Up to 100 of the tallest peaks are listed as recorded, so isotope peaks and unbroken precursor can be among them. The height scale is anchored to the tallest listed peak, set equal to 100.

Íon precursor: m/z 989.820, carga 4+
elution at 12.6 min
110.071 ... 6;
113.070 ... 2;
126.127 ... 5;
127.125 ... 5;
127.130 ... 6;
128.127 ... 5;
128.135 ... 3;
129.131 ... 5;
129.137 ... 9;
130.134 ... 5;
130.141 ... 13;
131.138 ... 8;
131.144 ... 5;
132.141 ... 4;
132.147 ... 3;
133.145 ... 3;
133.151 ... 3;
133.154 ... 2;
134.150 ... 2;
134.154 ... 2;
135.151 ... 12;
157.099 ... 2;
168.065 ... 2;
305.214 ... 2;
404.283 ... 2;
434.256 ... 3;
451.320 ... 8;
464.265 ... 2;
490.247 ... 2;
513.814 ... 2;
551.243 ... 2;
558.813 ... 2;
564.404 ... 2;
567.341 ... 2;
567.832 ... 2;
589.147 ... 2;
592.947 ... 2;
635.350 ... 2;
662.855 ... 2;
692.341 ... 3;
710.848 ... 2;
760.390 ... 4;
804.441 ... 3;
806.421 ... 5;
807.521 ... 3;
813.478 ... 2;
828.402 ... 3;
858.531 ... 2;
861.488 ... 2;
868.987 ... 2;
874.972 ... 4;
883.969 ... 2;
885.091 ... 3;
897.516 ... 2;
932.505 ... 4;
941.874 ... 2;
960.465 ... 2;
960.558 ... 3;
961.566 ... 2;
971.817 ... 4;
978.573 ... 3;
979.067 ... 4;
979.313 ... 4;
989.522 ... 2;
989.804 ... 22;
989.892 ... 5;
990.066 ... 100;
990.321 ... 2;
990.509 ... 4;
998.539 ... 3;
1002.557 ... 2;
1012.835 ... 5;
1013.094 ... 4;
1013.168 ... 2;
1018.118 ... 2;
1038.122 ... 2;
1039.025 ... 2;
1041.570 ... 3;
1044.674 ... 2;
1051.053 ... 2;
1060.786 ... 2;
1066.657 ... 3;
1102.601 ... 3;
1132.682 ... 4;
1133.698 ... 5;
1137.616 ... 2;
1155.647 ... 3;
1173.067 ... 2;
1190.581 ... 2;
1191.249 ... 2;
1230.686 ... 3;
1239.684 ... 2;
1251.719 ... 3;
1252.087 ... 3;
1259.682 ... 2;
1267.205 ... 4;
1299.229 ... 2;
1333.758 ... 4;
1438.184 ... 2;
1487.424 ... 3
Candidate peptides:
1. (+304.21)-ELQEQLARQQ(+0.98)VHVELDVAK(+304.21)PDLTAALK(+304.21) | doubtful, 35%
2. (+304.21)-ELQEQLARQ(+0.98)QVHVELDVAK(+304.21)PDLTAALK(+304.21) | doubtful, 30%
3. (+304.21)-ELQEQLARQQVHVELDVAK(+304.21)PDLTAALK(+304.21) with an M+1 precursor | doubtful, 5%
Deamidation and a 13C precursor both add about 1 Da.
Assignments, assuming the first: 110.071 [immonium H]; 126.127 [reporter ion]; 127.125 [reporter ion]; 127.130 [reporter ion]; 128.127 [reporter ion]; 128.135 [reporter ion]; 129.131 [reporter ion]; 129.137 [reporter ion]; 130.134 [reporter ion]; 130.141 [reporter ion]; 131.138 [reporter ion]; 131.144 [reporter ion]; 132.141 [reporter ion]; 132.147 [reporter ion]; 133.145 [reporter ion]; 133.151 [reporter ion]; 133.154 [reporter ion]; 134.150 [reporter ion]; 134.154 [reporter ion]; 135.151 [reporter ion]; 305.214 [tag ion]; 434.256 [b1]; 451.320 [y1]; 564.404 [y2]; 804.441 [b4]; 806.421 [b11-NH3 2+]; 807.521 [y5]; 874.972 [b12-NH3 2+]; 932.505 [b5]; 1038.122 [y14-NH3 2+]; 1102.601 [b16-H2O 2+]; 1132.682 [y8]; 1333.758 [y19-H2O 2+]

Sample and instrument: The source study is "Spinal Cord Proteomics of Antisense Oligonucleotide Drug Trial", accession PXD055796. Sample species: Homo sapiens. For digestion, trypsin was used. Mass spectrometer Orbitrap Astral, fragmentation HCD.